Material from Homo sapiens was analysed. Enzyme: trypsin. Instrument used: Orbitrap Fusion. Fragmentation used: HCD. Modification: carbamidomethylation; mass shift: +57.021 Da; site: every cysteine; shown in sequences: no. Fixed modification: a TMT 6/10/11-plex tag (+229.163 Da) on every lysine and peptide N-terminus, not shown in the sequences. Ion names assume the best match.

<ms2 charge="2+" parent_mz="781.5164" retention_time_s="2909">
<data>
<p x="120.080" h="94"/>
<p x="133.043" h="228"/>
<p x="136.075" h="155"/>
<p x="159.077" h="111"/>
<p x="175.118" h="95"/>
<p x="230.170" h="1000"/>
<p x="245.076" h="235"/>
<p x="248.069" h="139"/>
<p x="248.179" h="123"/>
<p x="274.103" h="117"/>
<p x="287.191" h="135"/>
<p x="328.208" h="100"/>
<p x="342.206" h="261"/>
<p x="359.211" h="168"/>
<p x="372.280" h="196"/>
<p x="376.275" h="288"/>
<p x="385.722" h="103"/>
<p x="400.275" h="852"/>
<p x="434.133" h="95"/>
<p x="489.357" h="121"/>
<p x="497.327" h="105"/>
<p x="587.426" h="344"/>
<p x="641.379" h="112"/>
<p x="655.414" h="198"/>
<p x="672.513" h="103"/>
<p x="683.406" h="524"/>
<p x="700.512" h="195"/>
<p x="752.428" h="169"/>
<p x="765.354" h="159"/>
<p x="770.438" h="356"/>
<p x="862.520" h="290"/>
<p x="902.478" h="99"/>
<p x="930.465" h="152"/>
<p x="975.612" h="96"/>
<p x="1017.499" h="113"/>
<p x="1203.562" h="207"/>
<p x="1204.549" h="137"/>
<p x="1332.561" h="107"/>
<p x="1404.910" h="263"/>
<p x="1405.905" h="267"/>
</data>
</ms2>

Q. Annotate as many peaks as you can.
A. 376.275 = y1 +K | 489.357 = y2 +I | 862.520 = y5 +PFE | 975.612 = y6 +L | 587.426 = b1 +K | 700.512 = b2 +L | 672.513 = a2 | 120.080 = imm(F) | 230.170 = intact tag

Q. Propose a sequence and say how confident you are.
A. KLPFEIK (probable, 95%)

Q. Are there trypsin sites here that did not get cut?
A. The count is 1, after K1.

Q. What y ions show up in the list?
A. y1, y2, y5 and y6.

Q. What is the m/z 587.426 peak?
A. The peak at m/z 587.426 is the ion b1, which here means the first residue (K), charge 1+.

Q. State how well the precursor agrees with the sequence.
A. Theoretical m/z 781.5179; mass error -1.9 ppm.